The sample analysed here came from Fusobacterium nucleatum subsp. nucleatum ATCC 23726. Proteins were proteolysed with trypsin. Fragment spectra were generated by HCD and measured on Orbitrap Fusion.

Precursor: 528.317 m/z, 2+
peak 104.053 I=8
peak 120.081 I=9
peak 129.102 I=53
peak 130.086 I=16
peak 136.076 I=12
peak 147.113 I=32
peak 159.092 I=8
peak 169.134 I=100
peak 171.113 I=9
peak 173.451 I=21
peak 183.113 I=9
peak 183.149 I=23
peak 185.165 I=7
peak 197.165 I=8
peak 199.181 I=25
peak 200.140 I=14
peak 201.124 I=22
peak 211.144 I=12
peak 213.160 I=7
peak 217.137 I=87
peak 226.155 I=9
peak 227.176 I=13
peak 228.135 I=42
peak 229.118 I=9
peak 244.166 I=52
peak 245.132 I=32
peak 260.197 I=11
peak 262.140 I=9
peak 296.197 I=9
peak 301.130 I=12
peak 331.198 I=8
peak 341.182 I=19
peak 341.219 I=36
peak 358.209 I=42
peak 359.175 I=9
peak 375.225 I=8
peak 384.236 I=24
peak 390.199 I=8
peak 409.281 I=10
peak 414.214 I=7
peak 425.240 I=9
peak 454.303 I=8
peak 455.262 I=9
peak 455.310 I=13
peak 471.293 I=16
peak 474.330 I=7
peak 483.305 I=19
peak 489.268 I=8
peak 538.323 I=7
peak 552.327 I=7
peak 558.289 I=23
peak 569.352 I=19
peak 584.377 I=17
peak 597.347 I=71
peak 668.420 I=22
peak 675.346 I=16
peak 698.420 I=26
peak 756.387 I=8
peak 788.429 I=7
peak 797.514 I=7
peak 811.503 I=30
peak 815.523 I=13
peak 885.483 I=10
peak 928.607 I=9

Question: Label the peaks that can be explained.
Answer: immonium M (104.053), y1-H2O (129.102), y1-NH3 (130.086), y1 (147.113), a2 (217.137), y2-H2O (226.155), y2 (244.166), b2 (245.132), y3-NH3 (341.182), LNL internal (341.219), MLN internal (359.175), LNLI internal (454.303), NLIN internal (455.262), y4 (471.293), y5 (584.377), y7 (811.503)

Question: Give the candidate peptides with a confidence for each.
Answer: LMLNLINPK
Match probability: 99%
Probable second peptide in the scan: RGVAVNVPIWNLDK (3+), giving y2 (262.140), y3 (375.225), b4 (384.236), b5 (483.305), y4 (489.268), b6 (597.347), y5 (675.346), y6 (788.429), y7 (885.483)